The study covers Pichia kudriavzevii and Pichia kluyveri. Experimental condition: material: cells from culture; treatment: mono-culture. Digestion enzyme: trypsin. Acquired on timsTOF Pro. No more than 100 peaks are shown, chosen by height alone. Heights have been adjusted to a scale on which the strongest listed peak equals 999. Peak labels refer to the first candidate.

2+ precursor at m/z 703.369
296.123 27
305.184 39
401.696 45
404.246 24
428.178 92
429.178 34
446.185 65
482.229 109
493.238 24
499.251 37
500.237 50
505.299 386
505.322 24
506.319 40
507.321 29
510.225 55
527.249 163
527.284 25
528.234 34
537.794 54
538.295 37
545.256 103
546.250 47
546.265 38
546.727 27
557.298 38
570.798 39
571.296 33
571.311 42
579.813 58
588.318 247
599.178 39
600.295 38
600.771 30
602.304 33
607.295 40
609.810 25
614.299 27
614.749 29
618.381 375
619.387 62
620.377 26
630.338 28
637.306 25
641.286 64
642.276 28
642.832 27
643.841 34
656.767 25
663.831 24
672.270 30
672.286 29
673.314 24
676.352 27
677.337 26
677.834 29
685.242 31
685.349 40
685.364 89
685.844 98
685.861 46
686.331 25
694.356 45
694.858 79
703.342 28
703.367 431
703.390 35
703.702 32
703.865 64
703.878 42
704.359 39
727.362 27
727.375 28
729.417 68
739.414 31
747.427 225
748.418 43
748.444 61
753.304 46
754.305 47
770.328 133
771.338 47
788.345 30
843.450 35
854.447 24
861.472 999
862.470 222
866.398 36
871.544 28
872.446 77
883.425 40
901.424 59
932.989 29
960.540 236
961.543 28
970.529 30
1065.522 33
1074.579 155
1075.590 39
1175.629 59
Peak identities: 305.184 = y3; 404.246 = y4; 505.299 = y5; 618.381 = y6; 747.427 = y7; 861.472 = y8; 960.540 = y9; 1074.579 = y10; 537.794 = y10++; 1175.629 = y11; 588.318 = y11++; 446.185 = b4; 545.256 = b5; 788.345 = b7; 901.424 = b8; 729.417 = y7-H2O; 843.450 = y8-H2O; 579.813 = y11-NH3++; 630.338 = y12-NH3++; 428.178 = b4-H2O; 527.249 = b5-H2O; 528.234 = b5-NH3; 641.286 = b6-H2O; 642.276 = b6-NH3; 770.328 = b7-H2O; 883.425 = b8-H2O; 694.356 = precursor-H2O++; 694.858 = precursor-NH3++; 703.367 = precursor++; 429.178 = b4-H2O isotope; 538.295 = y10++ isotope; 546.265 = b5 isotope; 619.387 = y6 isotope; 703.865 = precursor++ isotope; 771.338 = b7-H2O isotope; 862.470 = y8 isotope; 961.543 = y9 isotope; 1075.590 = y10 isotope
Suggested sequence: ETTNVNEITVTGK
Match confidence: probable
Not ruled out: none
Calculated monoisotopic mass: 1404.7096 Da
Share of listed intensity explained: 68%
Observed mass: 1404.723 Da
Residues whose order the peaks leave open: E1-T2, T11-K13